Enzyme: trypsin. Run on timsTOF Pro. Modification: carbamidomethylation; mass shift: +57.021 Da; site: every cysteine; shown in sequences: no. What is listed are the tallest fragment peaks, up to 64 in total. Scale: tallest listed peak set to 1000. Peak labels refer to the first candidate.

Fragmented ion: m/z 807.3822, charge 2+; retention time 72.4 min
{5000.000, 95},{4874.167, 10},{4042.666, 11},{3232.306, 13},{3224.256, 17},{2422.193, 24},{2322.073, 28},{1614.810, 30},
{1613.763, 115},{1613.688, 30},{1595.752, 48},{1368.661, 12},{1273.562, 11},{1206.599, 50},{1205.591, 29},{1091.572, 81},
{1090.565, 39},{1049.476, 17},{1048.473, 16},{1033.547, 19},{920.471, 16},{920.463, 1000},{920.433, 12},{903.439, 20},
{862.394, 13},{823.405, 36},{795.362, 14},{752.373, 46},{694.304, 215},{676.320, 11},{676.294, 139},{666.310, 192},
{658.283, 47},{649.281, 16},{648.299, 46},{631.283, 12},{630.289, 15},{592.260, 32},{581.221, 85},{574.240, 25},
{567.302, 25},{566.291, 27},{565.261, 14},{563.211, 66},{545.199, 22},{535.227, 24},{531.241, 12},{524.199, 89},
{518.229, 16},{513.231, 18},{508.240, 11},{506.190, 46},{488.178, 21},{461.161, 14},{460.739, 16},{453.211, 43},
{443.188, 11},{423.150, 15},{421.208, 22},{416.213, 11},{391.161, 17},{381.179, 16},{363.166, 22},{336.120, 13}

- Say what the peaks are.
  {"336.120": "internal-YDG", "391.161": "b4-H2O", "423.150": "internal-GSYD", "453.211": "y3", "460.739": "y7(2+)", "506.190": "b5-H2O", "524.199": "b5", "563.211": "b6-H2O", "566.291": "y4", "581.221": "b6", "666.310": "a7", "676.294": "b7-H2O", "676.320": "y11-NH3(2+)", "694.304": "b7", "752.373": "y5", "823.405": "y6", "862.394": "b9", "903.439": "y7-NH3", "920.463": "y7", "1033.547": "y8", "1048.473": "b10", "1049.476": "b10 M+1", "1090.565": "y9", "1205.591": "y10", "1368.661": "y11", "1613.763": "p"}

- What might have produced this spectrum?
  TGSYDGIPAWLYDR
Certainty: very high

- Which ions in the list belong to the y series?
  y3, y4, y5, y6, y7, y8, y9, y10 and y11.

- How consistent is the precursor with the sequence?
  Theoretical m/z 807.3834; mass error -1.4 ppm.

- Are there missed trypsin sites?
  No missed sites.

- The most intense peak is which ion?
  The annotation at m/z 920.463 is y7, which stands for the last 7 residues (PAWLYDR), charge 1+.